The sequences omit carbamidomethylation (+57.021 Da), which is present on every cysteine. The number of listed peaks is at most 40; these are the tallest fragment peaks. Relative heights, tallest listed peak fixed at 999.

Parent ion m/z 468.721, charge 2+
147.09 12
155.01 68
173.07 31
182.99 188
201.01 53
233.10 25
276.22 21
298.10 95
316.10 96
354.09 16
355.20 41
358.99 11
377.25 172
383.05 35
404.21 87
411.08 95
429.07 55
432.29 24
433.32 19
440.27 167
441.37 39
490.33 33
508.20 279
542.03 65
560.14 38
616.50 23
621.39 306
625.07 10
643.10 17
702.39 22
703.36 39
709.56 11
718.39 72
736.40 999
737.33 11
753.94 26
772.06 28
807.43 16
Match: [Acetyl]-SADLMTEK
ID confidence: medium
Peak assignments: [(147.09, "y1"), (173.07, "a2"), (182.99, "b2-H2O"), (201.01, "b2"), (276.22, "y2"), (298.10, "b3-H2O"), (316.10, "b3"), (377.25, "y3"), (404.21, "y7^2+"), (411.08, "b4-H2O"), (429.07, "b4"), (490.33, "y4-H2O"), (508.20, "y4"), (560.14, "b5"), (621.39, "y5"), (718.39, "y6-H2O"), (736.40, "y6"), (737.33, "y6 M+1")]

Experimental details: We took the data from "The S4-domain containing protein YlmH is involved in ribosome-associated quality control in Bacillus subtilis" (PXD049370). Sample organism: Bacillus subtilis subsp. subtilis str. 168. The study looks for new ribosome rescue factors in Bacillus subtilis and identifies YlmH as a ribosome-associated quality control factor. Proteomics of anti-FLAG pull-downs (YlmH-FLAG, other tagged proteins and an untagged control) confirmed that YlmH co-purifies with 50S ribosomal subunit proteins. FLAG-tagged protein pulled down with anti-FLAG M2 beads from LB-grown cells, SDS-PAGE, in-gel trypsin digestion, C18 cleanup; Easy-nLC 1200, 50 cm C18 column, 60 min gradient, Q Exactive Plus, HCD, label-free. Recorded for this sample: strain: 168; material: cells; medium: LB; extract: anti-FLAG affinity pull-down, in-gel tryptic digest. Peptides were generated by digestion with trypsin. MS instrument: Q Exactive Plus. Fragment masses are of low resolution, good to about 0.5 m/z.